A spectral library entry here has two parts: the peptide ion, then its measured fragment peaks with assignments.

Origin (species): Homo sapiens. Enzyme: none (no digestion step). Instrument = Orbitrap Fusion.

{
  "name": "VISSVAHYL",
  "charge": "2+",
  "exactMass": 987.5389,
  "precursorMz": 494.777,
  "data": [[84.0807,3],[86.0966,50,"imm L/I"],[87.0552,2],[110.0715,17,"imm H"],[118.0864,4],[120.0808,3],[129.1024,4],[132.1019,8,"y(1)"],[136.0757,3,"imm Y"],[143.1177,2,"int(VA-CO)"],[157.1338,1],[171.1130,2,"int(VA)"],[173.0921,1],[173.1285,10,"int(IS-CO)"],[181.1086,2,"int(AH-CO)"],[185.1649,43,"a(2)"],[195.0880,1],[198.0762,2],[199.1807,1],[201.1236,5,"int(IS)"],[203.1393,2],[209.1034,5,"int(AH)"],[213.1600,23,"b(2)"],[215.1027,2],[232.1293,4],[256.1295,3,"int(SSV-H2O)"],[274.1396,2,"int(SSV)"],[295.1659,2,"y(2)"],[300.1920,2,"b(3)"],[301.1298,5,"int(HY)"],[306.1560,1],[308.1716,2,"int(VAH)"],[310.1152,3],[324.1673,2],[345.1776,2,"int(SSVA)"],[372.1664,2,"int(AHY)"],[395.2042,1,"int(SVAH)"],[432.2246,9,"y(3)"],[437.2125,2],[454.2416,8],[457.1842,1],[464.2257,2],[482.2360,11],[486.2960,1,"b(5)"],[503.2619,8,"y(4)"],[545.2620,3],[602.3300,4,"y(5)"],[615.2890,2],[617.3047,4],[643.2842,7],[645.2988,10],[658.3805,2],[686.3896,2],[689.3612,7,"y(6)"],[727.4003,2],[728.3752,3],[740.4296,1],[745.4094,2],[756.3682,10],[758.3789,2,"y(7)-H2O"],[758.4419,2],[776.3933,100,"y(7)"],[783.4630,1],[785.4545,4],[789.4709,9],[817.4810,2],[839.4985,2],[853.3857,2],[856.5009,5],[858.4958,6],[870.4090,10],[870.4962,2],[871.4002,11],[889.4768,6,"y(8)"],[970.4631,3],[970.5391,9],[988.5491,39,"precursor"]]
}
Chance of being right: 99%

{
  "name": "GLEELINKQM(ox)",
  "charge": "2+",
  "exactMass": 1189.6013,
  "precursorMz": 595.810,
  "data": [[86.0961,7,"imm L/I"],[102.0547,2,"imm E"],[129.1021,13],[136.0753,2],[143.1177,11,"a(2)"],[166.0529,4,"y(1)"],[169.1332,1],[171.1124,7,"b(2)"],[173.1282,4],[174.0545,2],[186.1235,2],[187.1441,4],[197.1279,1],[201.1233,1],[213.0866,2],[215.1387,2],[231.0976,1],[241.0816,1],[243.1335,1],[243.1449,2],[259.0924,4],[276.1011,2,"y(2)-H2O"],[277.0854,2,"y(2)-NH3"],[292.1662,1],[294.1120,3,"y(2)"],[299.0613,2],[300.1557,3,"b(3)"],[355.0699,3],[357.0680,6],[372.1769,2,"int(LEE)"],[422.2069,5,"y(3)"],[429.1979,3,"b(4)"],[451.2292,3],[484.2877,1,"int(INKQ)"],[510.7542,2,"y(8)++"],[514.2913,3,"a(5)"],[519.2233,2,"y(4)-NH3"],[524.2730,2,"b(5)-H2O"],[536.2500,15,"y(4)"],[542.2828,5,"b(5)"],[569.0112,1],[586.7991,1,"precursor-H2O++"],[587.2954,9,"precursor-NH3++"],[603.2893,6],[632.3073,2,"y(5)-NH3"],[637.3546,1,"b(6)-H2O"],[649.3341,16,"y(5)"],[655.3657,5,"b(6)"],[716.3741,2],[762.4184,8,"y(6)"],[769.4079,2,"b(7)"],[771.4148,3],[771.8971,1],[787.4499,1],[815.4428,3],[832.4058,2],[833.4217,1],[845.4956,1],[858.4844,1],[874.4430,1],[886.4745,2],[891.4603,5,"y(7)"],[897.5066,2,"b(8)"],[943.5018,5],[972.4620,1],[989.4866,3],[1020.5023,1,"y(8)"],[1025.5635,8,"b(9)"],[1174.5874,2],[1189.7128,36],[1190.0867,4],[1190.6167,100,"precursor"],[1655.8839,3]]
}
Chance of being right: 99%